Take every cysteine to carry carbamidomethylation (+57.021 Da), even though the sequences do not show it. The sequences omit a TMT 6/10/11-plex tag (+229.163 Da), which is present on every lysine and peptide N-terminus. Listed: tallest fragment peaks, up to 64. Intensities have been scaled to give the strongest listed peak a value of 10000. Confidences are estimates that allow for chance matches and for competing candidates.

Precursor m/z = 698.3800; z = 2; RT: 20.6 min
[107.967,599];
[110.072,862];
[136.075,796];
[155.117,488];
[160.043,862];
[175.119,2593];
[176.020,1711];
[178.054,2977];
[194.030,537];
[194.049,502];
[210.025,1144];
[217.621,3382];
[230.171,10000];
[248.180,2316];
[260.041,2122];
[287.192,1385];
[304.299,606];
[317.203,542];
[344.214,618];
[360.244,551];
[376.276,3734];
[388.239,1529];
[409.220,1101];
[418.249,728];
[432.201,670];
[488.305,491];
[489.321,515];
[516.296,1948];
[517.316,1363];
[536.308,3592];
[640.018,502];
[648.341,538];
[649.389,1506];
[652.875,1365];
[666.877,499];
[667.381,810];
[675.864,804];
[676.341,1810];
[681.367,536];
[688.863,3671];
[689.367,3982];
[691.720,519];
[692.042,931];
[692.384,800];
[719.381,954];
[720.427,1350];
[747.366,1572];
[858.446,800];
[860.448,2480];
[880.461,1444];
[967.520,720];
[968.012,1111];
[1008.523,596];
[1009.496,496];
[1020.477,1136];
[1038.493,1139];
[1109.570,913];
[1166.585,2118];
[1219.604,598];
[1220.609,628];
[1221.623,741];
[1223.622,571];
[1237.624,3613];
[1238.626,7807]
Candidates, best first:
- GTQCAICK - high
Modified residues: only the fixed ones | Calculated monoisotopic mass: 1394.7416 Da | Backbone bonds with an ion: 7 of 7 | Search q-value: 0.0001 | Protein match: WD repeat domain 59 (Wdr59, A0A8I6G9F8) | Taxon: Rattus norvegicus | Observed mass: 1394.745 Da | Order taken from the database: none
Annotation: {"376.28": "y1", "536.31": "y2", "649.39": "y3", "720.43": "y4", "880.46": "y5", "1008.52": "y6", "1109.57": "y7", "287.19": "b1", "388.24": "b2", "516.30": "b3", "747.37": "b5", "860.45": "b6", "1020.48": "b7", "360.24": "a2", "488.31": "a3", "689.37": "precursor-H2O(2+)", "230.17": "intact tag"}

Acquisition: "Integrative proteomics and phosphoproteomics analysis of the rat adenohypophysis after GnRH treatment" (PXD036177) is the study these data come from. Source organism: Rattus norvegicus. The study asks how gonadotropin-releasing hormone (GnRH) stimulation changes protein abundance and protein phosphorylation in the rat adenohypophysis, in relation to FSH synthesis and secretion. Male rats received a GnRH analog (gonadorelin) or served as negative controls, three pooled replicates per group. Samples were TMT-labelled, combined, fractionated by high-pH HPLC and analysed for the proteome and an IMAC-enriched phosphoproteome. The sample: material: adenohypophysis; multiplexed conditions: negative control and GnRH (gonadorelin) treated. Protein digestion was performed with trypsin. The fragmentation method was HCD, and the measurements were made on Q Exactive HF.